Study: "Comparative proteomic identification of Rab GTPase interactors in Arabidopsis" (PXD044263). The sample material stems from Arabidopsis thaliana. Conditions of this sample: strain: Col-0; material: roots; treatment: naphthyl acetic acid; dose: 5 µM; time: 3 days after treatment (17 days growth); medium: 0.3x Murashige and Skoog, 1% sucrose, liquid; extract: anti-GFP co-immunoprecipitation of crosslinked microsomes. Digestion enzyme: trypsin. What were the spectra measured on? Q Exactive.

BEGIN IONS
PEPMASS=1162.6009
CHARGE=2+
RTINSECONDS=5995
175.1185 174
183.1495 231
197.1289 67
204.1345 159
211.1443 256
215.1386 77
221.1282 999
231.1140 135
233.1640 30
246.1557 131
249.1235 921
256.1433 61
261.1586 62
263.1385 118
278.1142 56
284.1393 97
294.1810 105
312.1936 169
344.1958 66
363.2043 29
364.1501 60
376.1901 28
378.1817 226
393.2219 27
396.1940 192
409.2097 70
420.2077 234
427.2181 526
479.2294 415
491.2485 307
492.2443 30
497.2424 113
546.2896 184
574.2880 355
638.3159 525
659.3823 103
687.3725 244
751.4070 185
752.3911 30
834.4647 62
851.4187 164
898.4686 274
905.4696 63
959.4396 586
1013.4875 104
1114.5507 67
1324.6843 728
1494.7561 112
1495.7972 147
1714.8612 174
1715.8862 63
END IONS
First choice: TFFTIGYGLPLTDFLFASEGK
Confidence in the match: 0.99
Other possibilities: none in contention
Theoretical neutral mass: 2323.1776 Da | Mass error: +4.1 ppm | Share of listed intensity explained: 79% | Bonds covered: 14 of 20 | Order not shown by the fragments: T1-F2, G6-Y7, G8-L9, P10-L11, S18-E19, G20-K21
Assigned peaks: LP-CO internal (183.1495); TI-H2O internal (197.1289); y2 (204.1345); LP internal (211.1443); TI internal (215.1386); a2 (221.1282); b2-H2O (231.1140); FL-CO internal (233.1640); b2 (249.1235); FL internal (261.1586); GYG internal (278.1142); PLT-H2O internal (294.1810); PLT internal (312.1936); TDF internal (364.1501); DFL internal (376.1901); b3-H2O (378.1817); b3 (396.1940); y4 (420.2077); PLTD internal (427.2181); b4-H2O (479.2294); y5 (491.2485); b4 (497.2424); PLTDF internal (574.2880); y6 (638.3159); PLTDFL internal (687.3725); y7 (751.4070); y8 (898.4686); y17-H2O^2+ (905.4696); y9 (1013.4875); y10 (1114.5507); y12 (1324.6843); y14 (1494.7561); y16 (1714.8612)